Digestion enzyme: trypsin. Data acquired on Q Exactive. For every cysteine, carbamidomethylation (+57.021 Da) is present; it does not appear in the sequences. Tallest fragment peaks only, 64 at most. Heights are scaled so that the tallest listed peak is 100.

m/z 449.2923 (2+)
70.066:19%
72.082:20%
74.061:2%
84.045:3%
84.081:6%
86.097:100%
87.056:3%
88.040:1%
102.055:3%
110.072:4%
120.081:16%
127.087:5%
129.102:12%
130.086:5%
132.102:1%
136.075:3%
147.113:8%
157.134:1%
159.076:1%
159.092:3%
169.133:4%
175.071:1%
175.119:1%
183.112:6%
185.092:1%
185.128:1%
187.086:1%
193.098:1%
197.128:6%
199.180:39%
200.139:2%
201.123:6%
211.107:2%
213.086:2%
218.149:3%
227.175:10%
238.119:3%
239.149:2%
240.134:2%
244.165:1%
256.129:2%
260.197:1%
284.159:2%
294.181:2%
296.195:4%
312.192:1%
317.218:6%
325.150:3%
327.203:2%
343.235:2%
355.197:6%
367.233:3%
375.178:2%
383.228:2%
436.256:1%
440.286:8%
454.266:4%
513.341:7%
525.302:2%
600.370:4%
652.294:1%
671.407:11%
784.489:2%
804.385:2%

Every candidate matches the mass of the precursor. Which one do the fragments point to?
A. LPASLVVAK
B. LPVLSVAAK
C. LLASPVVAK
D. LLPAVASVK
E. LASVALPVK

It's C: LLASPVVAK. Series b and y, matched ions: 4 for A, 3 for B, 8 for C, 4 for D and 4 for E.

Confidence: 0.99
Annotated peaks: immonium P = 70.066, immonium V = 72.082, immonium K-NH3 = 84.081, immonium L/I = 86.097, y1-H2O = 129.102, y1-NH3 = 130.086, y1 = 147.113, int LA-CO = 157.134, int AS = 159.076, int PV-CO = 169.133, int SP = 185.092, int LA = 185.128, int PV = 197.128, a2 = 199.180, y2-H2O = 200.139, y2-NH3 = 201.123, y2 = 218.149, b2 = 227.175, int ASP-H2O = 238.119, int ASP = 256.129, int SPV = 284.159, int PVV = 296.195, y3 = 317.218, y7-H2O(2+) = 327.203, int ASPV = 355.197, b4-H2O = 367.233, int SPVV = 383.228, precursor-H2O(2+) = 440.286, y5 = 513.341, y6 = 600.370, y7 = 671.407, y8 = 784.489